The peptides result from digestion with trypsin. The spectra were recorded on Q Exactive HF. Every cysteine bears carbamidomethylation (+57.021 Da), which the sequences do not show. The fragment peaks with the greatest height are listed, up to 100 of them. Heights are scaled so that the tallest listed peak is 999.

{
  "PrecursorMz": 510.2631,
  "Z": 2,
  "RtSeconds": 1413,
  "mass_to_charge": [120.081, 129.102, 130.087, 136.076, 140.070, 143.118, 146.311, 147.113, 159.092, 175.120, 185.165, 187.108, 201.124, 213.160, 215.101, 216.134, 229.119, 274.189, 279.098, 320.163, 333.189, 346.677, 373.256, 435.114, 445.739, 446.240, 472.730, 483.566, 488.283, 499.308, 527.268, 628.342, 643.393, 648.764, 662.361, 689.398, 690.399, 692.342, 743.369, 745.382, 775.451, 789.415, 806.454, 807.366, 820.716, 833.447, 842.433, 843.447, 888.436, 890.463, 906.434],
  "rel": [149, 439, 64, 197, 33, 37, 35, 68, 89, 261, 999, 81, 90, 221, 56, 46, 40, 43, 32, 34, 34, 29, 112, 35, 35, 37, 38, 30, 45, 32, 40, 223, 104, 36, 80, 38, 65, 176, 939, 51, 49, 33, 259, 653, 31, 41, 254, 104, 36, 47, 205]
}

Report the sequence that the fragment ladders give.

In neutral form, the 2+ precursor at m/z 510.2631 has a mass of 1018.512 Da.

y ladder (C-terminus first), start = water + proton (19.018):
y1 175.120: +156.102 = R
y2 274.189: +99.069 = V
y3 373.256: +99.067 = V
y4 488.283: +115.027 = D
y6 692.342: +204.059 = a gap consistent with G + M(+15.99)
y7 807.366: +115.024 = D
y8 906.434: +99.068 = V
Beyond the last y ion, up to the whole peptide (MH+): 113.08 = L/I

From these steps alone: LVD<204.059>DVVR. L = Leu or Ile.

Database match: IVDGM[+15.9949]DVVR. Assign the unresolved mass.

- GM[+15.9949]: calculated 204.057, observed 204.059
Whole peptide: calculated 1018.512 Da, measured 1018.512.

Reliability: 0.99
Interpreted peaks: 175.120 -> y1+ | 185.165 -> a2+ | 187.108 -> internal-VD-CO | 213.160 -> b2+ | 215.101 -> internal-VD | 274.189 -> y2+ | 346.677 -> y6++ | 373.256 -> y3+ | 488.283 -> y4+ | 628.342 -> y6-CH4SO+ | 692.342 -> y6+ | 743.369 -> y7-CH4SO+ | 807.366 -> y7+ | 842.433 -> y8-CH4SO+ | 888.436 -> y8-H2O+ | 906.434 -> y8+